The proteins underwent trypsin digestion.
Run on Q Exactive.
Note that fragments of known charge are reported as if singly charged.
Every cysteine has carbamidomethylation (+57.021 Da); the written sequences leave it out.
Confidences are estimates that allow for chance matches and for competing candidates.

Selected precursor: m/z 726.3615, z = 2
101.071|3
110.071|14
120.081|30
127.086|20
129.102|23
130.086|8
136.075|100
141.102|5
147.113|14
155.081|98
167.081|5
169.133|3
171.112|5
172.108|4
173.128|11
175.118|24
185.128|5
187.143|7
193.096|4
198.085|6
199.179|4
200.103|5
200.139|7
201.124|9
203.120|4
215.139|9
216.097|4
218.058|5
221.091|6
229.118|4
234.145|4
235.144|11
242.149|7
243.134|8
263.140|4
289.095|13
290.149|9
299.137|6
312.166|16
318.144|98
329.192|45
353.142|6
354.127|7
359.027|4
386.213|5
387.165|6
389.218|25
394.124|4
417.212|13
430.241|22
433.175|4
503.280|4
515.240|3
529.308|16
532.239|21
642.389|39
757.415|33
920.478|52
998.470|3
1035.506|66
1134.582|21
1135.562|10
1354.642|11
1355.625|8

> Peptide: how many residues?
13 residues.

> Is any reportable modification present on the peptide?
No, there is none to report.

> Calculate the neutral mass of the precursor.
1450.708 Da; that is (m/z − 1.00728) times 2.

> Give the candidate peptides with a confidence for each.
PGYVDYDLVTPGR 99%

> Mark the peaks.
- 127.09: a2
- 136.08: imm(Y)
- 155.08: b2
- 173.13: VT-CO internal
- 175.12: y1
- 193.10: GY-CO internal
- 201.12: VT internal
- 221.09: GY internal
- 229.12: DL internal
- 235.14: YV-CO internal
- 263.14: YV internal
- 290.15: a3
- 312.17: y3-NH3
- 318.14: b3
- 329.19: y3
- 389.22: a4
- 394.12: DYD internal
- 417.21: b4
- 430.24: y4
- 529.31: y5
- 532.24: b5
- 642.39: y6
- 757.42: y7
- 920.48: y8
- 1035.51: y9
- 1134.58: y10

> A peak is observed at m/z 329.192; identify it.
For m/z 329.192, the assignment is y3: the last 3 residues (PGR), charge 1+.

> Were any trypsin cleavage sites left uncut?
Count: 0.

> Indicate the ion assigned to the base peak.
m/z 136.075 = imm(Y); the immonium ion of tyrosine.

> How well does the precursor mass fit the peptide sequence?
m/z calculated: 726.3619. Resulting error: -0.5 ppm.